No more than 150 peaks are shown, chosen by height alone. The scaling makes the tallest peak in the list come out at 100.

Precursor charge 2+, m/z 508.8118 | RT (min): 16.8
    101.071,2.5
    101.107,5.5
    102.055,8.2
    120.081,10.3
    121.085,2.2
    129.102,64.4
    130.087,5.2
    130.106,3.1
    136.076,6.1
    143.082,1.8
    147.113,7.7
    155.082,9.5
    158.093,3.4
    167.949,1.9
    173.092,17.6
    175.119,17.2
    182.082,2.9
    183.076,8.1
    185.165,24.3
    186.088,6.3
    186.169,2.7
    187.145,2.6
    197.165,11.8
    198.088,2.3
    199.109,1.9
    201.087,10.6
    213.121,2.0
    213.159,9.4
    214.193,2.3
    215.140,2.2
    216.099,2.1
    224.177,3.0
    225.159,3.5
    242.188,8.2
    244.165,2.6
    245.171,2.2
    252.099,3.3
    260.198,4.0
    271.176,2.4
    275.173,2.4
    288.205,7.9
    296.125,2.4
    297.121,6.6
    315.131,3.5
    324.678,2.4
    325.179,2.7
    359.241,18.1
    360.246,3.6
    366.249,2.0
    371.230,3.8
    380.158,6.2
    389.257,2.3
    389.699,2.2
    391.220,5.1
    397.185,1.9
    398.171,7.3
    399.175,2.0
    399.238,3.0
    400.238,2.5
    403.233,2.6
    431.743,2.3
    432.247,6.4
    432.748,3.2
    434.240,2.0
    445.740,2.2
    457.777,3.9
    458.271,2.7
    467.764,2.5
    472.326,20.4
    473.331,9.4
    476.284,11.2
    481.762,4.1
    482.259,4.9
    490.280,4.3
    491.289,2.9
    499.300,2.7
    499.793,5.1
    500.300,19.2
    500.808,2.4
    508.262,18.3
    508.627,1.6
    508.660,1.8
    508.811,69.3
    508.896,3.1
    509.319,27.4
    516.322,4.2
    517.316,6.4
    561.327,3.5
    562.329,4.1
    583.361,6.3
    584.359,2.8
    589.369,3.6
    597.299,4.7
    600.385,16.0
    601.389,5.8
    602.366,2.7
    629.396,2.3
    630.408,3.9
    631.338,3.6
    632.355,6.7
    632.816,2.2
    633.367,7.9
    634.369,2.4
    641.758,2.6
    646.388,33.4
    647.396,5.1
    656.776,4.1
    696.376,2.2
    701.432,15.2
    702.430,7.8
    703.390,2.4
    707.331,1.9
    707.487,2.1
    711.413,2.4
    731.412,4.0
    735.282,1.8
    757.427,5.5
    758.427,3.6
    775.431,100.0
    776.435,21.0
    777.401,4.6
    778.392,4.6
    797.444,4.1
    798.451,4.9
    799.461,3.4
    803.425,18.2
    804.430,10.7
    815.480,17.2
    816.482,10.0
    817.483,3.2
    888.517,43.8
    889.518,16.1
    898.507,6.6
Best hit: KIEGISTIR
Estimated probability: 0.99
PTMs: none
Chemical formula: C44H81N13O14
Mass error: +6.3 ppm
Intensity explained: 38%
Bond coverage: 8 of 8
Measured neutral mass: 1015.609 Da
Residues the ladder does not order: none
Assigned peaks: 175.12: y1+, 288.21: y2+, 389.26: y3+, 476.28: y4+, 589.37: y5+, 646.39: y6+, 775.43: y7+, 888.52: y8+, 242.19: b2+, 371.23: b3+, 271.18: b5++, 158.09: y1-NH3+, 458.27: y4-H2O+, 757.43: y7-H2O+, 224.18: b2-H2O+, 225.16: b2-NH3+, 711.41: b7-H2O+, 101.11: a1+, 214.19: a2+, 500.30: precursor-NH3++, 508.81: precursor++, 102.06: E immonium, 647.40: y6+ iso1, 758.43: y7-H2O+ iso1, 776.44: y7+ iso1, 889.52: y8+ iso1
Probably co-isolated: EANTQLAIR, charge 2, m/z 508.28; its peaks: 201.09: b2+, 315.13: b3+, 359.24: y3+, 472.33: y4+, 600.39: y5+, 701.43: y6+, 815.48: y7+

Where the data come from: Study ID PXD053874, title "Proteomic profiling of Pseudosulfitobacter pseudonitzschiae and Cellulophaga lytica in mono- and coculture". The study covers Cellulophaga lytica and Pseudosulfitobacter pseudonitzschiae. Sample conditions: material: cells from agar colonies; medium: RMAR agar (1.2% agar). The proteins underwent trypsin digestion. Fragmentation: HCD; instrument: Orbitrap Exploris 480.